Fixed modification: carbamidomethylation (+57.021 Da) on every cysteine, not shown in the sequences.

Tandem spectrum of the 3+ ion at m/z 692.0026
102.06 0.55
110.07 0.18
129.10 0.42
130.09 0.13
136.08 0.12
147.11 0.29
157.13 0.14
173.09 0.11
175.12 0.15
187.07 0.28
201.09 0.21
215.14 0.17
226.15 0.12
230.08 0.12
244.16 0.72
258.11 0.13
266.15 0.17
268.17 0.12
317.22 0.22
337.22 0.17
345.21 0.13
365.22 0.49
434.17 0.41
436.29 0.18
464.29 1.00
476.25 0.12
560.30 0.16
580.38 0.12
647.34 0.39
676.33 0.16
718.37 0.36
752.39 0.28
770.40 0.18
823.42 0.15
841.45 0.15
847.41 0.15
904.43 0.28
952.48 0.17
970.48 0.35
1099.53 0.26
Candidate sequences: {"EIERLEAEEAGEASGSATPK": "99%"}
Monoisotopic mass: 2072.9862 Da | Precursor mass error: -0.1 ppm | Bond coverage: 12 of 19 | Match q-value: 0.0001 | From protein: Nuclear segregation protein (NCU05304, Q7S8Z6) | Protein's organism: Neurospora crassa | Residues whose order the peaks leave open: E1-E6, G15-A17
Marked peaks: 244.16 y2, 102.06 a1, 129.10 y1-18, 647.34 y7, 718.37 y8, 970.48 b8, 147.11 y1, 187.07 internal GE, 752.39 b6-18, 904.43 y10, 1099.53 b9, 201.09 internal EA, 770.40 b6, 952.48 b8-18, 215.14 a2, 560.30 y6, 823.42 b7-18, 841.45 b7, 847.41 y9, 345.21 y3, 258.11 internal EAG, 130.09 y1-17, 226.15 y2-18, 173.09 internal AT

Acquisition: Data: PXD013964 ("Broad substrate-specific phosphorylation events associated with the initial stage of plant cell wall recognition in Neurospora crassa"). Taxon: Neurospora crassa. Protease used: trypsin. Recorded on Q Exactive.